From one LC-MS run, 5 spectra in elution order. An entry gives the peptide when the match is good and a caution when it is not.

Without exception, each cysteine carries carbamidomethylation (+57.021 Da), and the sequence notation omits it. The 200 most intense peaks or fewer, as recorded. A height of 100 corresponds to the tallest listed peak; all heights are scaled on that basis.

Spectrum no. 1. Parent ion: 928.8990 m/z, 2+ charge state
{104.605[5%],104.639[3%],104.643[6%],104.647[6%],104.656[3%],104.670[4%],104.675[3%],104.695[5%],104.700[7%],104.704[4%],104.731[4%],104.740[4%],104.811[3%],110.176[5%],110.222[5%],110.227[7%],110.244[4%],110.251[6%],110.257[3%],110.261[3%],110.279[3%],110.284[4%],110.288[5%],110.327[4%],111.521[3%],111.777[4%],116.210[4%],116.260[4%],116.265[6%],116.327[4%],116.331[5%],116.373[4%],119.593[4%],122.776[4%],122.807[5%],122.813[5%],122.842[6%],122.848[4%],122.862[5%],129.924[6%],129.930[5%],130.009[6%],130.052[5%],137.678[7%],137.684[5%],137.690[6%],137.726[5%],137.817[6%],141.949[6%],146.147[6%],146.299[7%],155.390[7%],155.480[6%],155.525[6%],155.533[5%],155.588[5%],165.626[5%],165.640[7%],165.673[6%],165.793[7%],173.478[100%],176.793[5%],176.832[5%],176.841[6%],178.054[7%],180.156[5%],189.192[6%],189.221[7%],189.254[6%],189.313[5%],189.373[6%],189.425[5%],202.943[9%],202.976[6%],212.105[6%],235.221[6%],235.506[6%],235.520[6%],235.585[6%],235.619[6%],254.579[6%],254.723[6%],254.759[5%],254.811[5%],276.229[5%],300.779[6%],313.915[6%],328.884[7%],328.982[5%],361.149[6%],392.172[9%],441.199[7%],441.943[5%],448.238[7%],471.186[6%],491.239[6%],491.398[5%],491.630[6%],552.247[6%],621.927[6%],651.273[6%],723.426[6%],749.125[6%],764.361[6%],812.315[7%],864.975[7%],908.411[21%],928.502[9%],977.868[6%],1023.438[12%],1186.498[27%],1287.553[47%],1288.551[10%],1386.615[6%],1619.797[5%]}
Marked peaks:
392.172 y3 +GCR
491.239 y4 +V
651.273 y5 +C
764.361 y6 +L
908.411 y8 +GS
1023.438 y9 +D
1186.498 y10 +Y
1287.553 y11 +T
1386.615 y12 +V
212.105 b2 +NP
471.186 b5 +DGS
552.247 b6-H2O
1288.551 y11 iso1
Shortlist:
1) NPDGSVTYDGSLCVGCR	0.99
Error: +0.3 ppm | Share of listed intensity explained: 21% | Cleavages seen: 10 of 16 | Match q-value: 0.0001 | Protein's organism: Nitratidesulfovibrio vulgaris

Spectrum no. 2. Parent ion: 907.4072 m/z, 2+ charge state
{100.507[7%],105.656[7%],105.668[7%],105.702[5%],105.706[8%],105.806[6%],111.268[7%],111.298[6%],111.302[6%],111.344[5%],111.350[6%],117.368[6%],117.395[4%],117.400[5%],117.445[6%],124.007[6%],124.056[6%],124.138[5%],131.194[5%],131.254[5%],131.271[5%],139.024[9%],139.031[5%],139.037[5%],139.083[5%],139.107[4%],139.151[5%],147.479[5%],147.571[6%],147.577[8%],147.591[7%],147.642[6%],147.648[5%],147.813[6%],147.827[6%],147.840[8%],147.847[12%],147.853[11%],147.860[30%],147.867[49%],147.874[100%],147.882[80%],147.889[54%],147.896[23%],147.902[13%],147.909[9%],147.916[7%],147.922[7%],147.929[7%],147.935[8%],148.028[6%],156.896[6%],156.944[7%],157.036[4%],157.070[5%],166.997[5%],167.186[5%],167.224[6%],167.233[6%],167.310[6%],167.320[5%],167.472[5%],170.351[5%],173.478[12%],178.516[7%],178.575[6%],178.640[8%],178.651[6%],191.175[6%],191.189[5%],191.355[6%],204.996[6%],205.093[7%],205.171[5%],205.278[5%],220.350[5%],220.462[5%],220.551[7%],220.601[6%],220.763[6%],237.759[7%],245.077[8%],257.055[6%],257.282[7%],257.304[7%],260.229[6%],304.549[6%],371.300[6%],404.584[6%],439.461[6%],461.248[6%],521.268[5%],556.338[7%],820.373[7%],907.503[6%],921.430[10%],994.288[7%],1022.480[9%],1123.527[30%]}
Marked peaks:
461.248 y5
921.430 y9
1022.480 y10 +T
1123.527 y11 +T
245.077 b2 +DE
Shortlist:
1) DEFADLTTTETEGTAGR	0.90
Error: -0.8 ppm | Share of listed intensity explained: 7% | Cleavages seen: 5 of 16 | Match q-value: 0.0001 | Protein's organism: Nitratidesulfovibrio vulgaris

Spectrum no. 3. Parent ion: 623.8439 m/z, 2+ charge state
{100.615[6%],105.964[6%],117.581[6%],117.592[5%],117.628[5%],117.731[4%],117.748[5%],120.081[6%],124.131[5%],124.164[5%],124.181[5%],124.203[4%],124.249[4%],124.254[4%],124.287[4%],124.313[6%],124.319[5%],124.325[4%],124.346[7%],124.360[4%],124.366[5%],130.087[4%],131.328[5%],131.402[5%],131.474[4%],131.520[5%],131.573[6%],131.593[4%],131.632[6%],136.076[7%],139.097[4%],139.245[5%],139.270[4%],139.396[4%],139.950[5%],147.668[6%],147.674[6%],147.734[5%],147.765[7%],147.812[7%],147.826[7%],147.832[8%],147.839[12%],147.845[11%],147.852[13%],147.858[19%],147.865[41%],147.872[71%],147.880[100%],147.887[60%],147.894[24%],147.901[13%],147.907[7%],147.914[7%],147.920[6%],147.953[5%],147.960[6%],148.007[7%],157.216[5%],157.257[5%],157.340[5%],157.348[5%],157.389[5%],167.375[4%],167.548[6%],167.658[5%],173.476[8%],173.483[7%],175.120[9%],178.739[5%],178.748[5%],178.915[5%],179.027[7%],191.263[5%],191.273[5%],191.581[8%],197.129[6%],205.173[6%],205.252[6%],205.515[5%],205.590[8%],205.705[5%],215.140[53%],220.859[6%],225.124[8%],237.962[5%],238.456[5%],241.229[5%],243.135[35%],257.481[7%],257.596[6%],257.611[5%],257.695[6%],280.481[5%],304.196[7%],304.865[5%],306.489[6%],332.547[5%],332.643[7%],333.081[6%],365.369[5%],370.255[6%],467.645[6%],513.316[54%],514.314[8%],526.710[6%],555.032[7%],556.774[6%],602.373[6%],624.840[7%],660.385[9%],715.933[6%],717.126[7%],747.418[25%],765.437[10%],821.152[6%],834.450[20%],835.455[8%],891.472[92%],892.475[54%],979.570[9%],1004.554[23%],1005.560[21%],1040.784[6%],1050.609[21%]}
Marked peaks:
175.120 y1 +R
513.316 y5
660.385 y6 +F
747.418 y7 +S
834.450 y8 +S
891.472 y9 +G
1004.554 y10 +I
243.135 b2 +EL
225.124 b2-H2O
215.140 a2
120.081 imm F
514.314 y5 iso1
835.455 y8 iso1
892.475 y9 iso1
1005.560 y10 iso1
Shortlist:
1) ELIGSSFPALGR	0.99
Error: +1.2 ppm | Share of listed intensity explained: 31% | Cleavages seen: 7 of 11 | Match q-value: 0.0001 | Protein's organism: Nitratidesulfovibrio vulgaris

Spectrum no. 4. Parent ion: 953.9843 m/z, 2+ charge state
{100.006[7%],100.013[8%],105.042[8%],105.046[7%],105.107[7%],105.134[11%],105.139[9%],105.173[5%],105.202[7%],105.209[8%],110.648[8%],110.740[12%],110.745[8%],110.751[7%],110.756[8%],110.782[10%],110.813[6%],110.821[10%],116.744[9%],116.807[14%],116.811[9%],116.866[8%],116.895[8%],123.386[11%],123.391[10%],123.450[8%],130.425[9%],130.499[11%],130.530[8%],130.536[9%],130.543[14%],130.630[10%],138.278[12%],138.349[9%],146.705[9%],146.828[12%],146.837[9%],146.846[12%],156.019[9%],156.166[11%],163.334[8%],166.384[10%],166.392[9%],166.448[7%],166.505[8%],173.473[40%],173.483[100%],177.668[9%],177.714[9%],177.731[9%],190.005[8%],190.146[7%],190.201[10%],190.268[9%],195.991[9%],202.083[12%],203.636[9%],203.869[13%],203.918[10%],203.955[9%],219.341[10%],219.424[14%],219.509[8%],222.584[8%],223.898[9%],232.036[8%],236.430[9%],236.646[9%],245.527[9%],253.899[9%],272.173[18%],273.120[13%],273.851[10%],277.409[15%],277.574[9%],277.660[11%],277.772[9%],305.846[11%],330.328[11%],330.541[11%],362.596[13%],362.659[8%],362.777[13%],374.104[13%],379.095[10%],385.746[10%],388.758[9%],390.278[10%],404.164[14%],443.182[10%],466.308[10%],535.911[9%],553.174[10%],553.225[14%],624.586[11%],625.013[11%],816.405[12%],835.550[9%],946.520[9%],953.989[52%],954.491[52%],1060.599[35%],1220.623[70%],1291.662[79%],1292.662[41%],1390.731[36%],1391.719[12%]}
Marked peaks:
272.173 y2 +PR
1060.599 y10
1220.623 y11 +C
1291.662 y12 +A
1390.731 y13 +V
202.083 b2 +SN
273.120 b3 +A
404.164 b4 +M
953.989 precursor²⁺
954.491 precursor²⁺ iso1
1292.662 y12 iso1
Shortlist:
1) SNAMLVACGGAVNVYKPR	0.90
Error: -0.7 ppm | Share of listed intensity explained: 29% | Cleavages seen: 8 of 17 | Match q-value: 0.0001 | Protein's organism: Nitratidesulfovibrio vulgaris

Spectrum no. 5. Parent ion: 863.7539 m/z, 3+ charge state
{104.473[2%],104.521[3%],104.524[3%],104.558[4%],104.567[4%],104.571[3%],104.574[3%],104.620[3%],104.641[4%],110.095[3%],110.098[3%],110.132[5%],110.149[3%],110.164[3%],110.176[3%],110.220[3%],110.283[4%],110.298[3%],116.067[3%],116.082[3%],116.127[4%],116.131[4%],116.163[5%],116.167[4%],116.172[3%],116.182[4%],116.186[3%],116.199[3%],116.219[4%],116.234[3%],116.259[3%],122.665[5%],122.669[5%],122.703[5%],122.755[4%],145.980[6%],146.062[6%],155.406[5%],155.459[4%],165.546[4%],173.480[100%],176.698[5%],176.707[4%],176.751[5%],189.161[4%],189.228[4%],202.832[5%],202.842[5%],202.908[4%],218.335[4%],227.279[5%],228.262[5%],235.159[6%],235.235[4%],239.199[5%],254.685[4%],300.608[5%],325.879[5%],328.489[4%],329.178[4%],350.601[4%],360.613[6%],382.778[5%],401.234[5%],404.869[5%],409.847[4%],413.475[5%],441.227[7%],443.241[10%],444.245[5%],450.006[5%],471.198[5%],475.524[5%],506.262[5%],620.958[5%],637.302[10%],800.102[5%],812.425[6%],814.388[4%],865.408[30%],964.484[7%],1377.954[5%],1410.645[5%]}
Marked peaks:
506.262 y4
637.302 y5 +M
865.408 y7 +EV
964.484 y8 +V
812.425 b8
Shortlist:
1) EVEQAIAAIQQGSNDAVEVMTETR	0.60

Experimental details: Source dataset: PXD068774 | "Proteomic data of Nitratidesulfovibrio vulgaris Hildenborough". The sample is from Nitratidesulfovibrio vulgaris str. Hildenborough. The sample: strain: Hildenborough DSM 644; material: whole cell pellet; treatment: no sulfamethoxazole; dose: 0 µM; medium: hydrogen, acetate, sulfate; time: day 31, late stationary phase; extract: tryptic digest of crude extract. Protein cleavage by trypsin. Fragment spectra were generated by HCD and measured on Orbitrap Fusion.